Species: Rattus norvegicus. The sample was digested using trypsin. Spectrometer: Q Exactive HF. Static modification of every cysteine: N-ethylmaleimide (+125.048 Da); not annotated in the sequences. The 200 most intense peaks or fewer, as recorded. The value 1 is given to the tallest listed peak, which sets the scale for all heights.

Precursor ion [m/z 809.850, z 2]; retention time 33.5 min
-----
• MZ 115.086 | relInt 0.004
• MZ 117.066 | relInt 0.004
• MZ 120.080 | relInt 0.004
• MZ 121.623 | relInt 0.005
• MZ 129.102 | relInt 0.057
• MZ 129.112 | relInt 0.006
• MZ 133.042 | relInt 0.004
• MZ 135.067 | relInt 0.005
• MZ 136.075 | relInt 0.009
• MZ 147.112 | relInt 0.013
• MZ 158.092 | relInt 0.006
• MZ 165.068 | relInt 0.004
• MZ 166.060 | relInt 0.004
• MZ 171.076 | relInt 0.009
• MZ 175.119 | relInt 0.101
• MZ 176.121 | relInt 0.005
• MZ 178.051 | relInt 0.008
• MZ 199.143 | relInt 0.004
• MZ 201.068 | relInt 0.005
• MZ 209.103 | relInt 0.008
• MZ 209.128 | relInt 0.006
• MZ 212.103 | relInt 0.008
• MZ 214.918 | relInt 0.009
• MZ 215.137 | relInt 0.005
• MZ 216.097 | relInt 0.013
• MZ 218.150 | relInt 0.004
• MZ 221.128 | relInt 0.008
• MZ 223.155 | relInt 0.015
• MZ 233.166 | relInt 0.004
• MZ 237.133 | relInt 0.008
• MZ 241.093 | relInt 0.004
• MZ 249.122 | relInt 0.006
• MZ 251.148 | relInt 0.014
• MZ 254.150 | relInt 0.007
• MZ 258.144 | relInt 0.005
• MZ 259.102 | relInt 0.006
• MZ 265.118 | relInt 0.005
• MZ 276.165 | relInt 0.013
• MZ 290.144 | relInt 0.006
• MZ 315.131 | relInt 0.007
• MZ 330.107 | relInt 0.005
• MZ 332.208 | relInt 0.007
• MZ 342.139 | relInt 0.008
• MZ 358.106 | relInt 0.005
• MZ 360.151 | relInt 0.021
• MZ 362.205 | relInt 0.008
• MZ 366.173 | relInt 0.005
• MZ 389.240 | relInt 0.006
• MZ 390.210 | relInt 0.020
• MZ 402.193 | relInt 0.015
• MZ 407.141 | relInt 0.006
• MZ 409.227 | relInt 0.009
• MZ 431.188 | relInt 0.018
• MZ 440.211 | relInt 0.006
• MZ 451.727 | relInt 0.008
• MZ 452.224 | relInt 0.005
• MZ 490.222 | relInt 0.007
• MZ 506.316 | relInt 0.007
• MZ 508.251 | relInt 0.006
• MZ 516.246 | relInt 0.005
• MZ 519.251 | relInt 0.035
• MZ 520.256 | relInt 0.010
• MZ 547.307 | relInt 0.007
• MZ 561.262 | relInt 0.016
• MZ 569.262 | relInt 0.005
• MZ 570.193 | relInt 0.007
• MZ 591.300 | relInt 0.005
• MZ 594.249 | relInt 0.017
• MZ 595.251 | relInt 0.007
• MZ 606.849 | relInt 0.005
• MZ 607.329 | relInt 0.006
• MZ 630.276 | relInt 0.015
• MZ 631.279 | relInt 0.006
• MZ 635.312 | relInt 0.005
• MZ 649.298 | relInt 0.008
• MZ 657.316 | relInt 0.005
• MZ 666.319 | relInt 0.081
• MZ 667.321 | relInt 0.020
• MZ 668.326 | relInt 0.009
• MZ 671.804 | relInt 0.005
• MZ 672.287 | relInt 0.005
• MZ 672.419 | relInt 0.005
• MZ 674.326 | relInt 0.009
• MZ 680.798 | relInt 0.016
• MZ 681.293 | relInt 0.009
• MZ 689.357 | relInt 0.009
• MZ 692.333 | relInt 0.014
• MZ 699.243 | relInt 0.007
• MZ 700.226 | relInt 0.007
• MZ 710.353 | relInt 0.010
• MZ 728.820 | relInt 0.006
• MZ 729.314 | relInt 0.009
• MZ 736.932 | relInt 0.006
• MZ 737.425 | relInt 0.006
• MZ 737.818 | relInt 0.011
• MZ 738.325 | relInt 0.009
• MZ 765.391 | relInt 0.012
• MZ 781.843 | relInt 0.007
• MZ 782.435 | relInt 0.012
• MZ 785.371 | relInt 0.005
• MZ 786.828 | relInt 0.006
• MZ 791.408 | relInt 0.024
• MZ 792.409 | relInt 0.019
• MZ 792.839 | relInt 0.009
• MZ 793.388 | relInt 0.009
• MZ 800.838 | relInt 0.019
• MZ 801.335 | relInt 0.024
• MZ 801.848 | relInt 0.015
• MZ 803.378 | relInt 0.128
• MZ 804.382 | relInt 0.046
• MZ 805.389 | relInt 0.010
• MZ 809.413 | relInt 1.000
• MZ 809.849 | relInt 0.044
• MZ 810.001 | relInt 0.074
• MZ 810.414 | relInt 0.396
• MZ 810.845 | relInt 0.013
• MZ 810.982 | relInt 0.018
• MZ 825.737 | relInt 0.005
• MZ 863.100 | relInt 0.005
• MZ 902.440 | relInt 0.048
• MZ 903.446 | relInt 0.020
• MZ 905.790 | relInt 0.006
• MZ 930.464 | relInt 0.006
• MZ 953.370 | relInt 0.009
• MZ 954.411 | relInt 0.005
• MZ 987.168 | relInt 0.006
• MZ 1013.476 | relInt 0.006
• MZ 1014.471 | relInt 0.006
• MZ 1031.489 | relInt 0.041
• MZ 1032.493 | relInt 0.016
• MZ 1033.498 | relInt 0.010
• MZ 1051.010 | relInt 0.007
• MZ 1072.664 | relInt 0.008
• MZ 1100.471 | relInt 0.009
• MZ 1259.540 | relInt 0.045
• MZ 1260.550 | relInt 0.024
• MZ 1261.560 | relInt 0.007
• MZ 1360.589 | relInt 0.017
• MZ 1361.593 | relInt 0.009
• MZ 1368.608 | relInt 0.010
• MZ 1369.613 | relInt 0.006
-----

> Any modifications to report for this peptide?
No.

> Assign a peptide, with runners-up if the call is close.
  GSNTCEVHFENTR (prob. 0.99)

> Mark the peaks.
175.119: y_1, 276.165: y_2, 390.210: y_3, 519.251: y_4, 666.319: y_5, 803.378: y_6, 402.193: y_6++, 902.440: y_7, 451.727: y_7++, 1031.489: y_8, 516.246: y_8++, 1259.540: y_9, 630.276: y_9++, 1360.589: y_10, 680.798: y_10++, 737.818: y_11++, 259.102: b_3, 360.151: b_4, 953.370: b_8, 158.092: y_1-NH3, 649.298: y_5-NH3, 785.371: y_6-H2O, 1013.476: y_8-H2O, 672.287: y_10-NH3++, 728.820: y_11-H2O++, 729.314: y_11-NH3++, 241.093: b_3-H2O, 342.139: b_4-H2O, 570.193: b_5-H2O, 699.243: b_6-H2O, 700.226: b_6-NH3, 117.066: a_2, 800.838: p-H2O++, 801.335: p-NH3++, 809.849: p++, 216.097: NT internal, 237.133: VH internal, 358.106: CE internal, 120.080: imm(F), 129.112: imm(R), 176.121: y_1 isotope, 520.256: y_4 isotope, 667.321: y_5 isotope, 668.326: y_5 2nd isotope, 681.293: y_10++ isotope, 738.325: y_11++ isotope, 804.382: y_6 isotope, 805.389: y_6 2nd isotope, 903.446: y_7 isotope, 1014.471: y_8-H2O isotope, 1032.493: y_8 isotope, 1033.498: y_8 2nd isotope, 1260.550: y_9 isotope, 1261.560: y_9 2nd isotope, 1361.593: y_10 isotope

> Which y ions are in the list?
y1, y2, y3, y4, y5, y6, y7, y8, y9, y10 and y11.